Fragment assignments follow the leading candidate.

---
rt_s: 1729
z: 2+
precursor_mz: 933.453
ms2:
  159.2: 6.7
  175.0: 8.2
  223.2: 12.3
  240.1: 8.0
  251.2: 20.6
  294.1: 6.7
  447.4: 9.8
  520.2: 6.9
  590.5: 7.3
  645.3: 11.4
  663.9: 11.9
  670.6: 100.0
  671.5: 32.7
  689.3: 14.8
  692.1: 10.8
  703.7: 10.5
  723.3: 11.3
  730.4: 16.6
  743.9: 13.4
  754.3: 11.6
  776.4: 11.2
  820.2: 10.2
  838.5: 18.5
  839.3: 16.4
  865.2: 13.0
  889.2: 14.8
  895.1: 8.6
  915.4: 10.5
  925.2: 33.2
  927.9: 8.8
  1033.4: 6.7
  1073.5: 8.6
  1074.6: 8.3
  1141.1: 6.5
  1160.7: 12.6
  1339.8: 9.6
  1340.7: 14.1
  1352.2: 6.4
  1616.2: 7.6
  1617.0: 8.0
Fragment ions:
889.2,y8+
1073.5,y10+
1160.7,y11+
865.2,y16++
251.2,b2+
689.3,b6-NH3+
223.2,a2+
776.4,y7+ or b7-NH3+
Ranking:
1) HINNNLSPSLGDAQEEK [highly likely]
Modifications: none
Formula: C77H124N24O30
Monoisotopic mass: 1864.8915 Da
Bond coverage: 5 of 16
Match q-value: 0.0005
Protein match: Protein FAM171B (Fam171b, Q14CH0)
Residues: 495-511

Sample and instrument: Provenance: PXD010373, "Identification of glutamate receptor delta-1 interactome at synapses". The sample was taken from Mus musculus. Recorded for this sample: strain: Swiss; material: brain synaptic membrane fraction; time: postnatal day 15; extract: immunoprecipitation, on-bead tryptic digest. The peptides result from digestion with trypsin. Spectra were acquired by HCD fragmentation; the instrument was Orbitrap Fusion Lumos. Fragment masses are of low resolution, good to about 0.5 m/z.